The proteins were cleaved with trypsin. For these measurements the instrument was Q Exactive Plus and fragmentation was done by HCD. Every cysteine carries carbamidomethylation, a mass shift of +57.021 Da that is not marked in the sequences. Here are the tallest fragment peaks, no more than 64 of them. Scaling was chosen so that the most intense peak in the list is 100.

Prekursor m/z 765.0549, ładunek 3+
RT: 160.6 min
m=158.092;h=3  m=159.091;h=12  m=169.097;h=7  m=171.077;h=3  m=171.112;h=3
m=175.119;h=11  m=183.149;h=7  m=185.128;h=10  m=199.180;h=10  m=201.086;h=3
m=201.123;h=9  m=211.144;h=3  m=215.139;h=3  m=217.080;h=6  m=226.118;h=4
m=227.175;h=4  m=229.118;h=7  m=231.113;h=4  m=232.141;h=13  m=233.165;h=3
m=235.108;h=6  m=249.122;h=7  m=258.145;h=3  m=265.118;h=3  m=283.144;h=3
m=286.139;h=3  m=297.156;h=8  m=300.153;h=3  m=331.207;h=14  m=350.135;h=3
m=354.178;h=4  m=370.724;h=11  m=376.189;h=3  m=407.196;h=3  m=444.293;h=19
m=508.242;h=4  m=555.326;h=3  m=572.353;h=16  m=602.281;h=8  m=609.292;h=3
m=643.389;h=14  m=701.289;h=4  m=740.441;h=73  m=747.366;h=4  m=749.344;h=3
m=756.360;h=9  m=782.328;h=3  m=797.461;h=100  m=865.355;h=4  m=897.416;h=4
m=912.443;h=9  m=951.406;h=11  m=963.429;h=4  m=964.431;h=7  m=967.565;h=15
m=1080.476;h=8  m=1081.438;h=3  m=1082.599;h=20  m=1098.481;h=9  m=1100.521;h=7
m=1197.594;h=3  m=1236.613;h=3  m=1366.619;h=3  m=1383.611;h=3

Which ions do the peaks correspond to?
175.119: y1 +R, 232.141: y2 +G, 331.207: y3 +V, 444.293: y4 +L, 572.353: y5 +Q, 643.389: y6 +A, 740.441: y7 +P, 370.724: y7(2+), 797.461: y8 +G, 967.565: y10 +GL, 1082.599: y11 +D, 185.128: b2 +LA, 602.281: b6, 749.344: b7 +F, 951.406: b9 +SD, 1098.481: b10 +F, 1383.611: b13 +LDG, 158.092: y1-17, 555.326: y5-17, 1080.476: b10-18, 1081.438: b10-17, 169.097: internal PA, 171.112: internal GL, 201.123: internal LD-28, 226.118: internal GPA, 229.118: internal LD, 235.108: internal FS, 286.139: internal LDG, 297.156: internal PAQ, 350.135: internal FSD, 354.178: internal GPAQ, 376.189: internal DFL

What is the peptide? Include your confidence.
LASDSQFSDFLDGLGPAQLVGR
Match probability: 0.99
Alternatives: -

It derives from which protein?
Regulating synaptic membrane exocytosis protein 2 (Rims2, Q9EQZ7), residues 1348 to 1369.

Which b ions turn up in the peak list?
b2, b6, b7, b9, b10 and b13.

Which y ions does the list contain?
y1, y2, y3, y4, y5, y6, y7, y8, y10 and y11.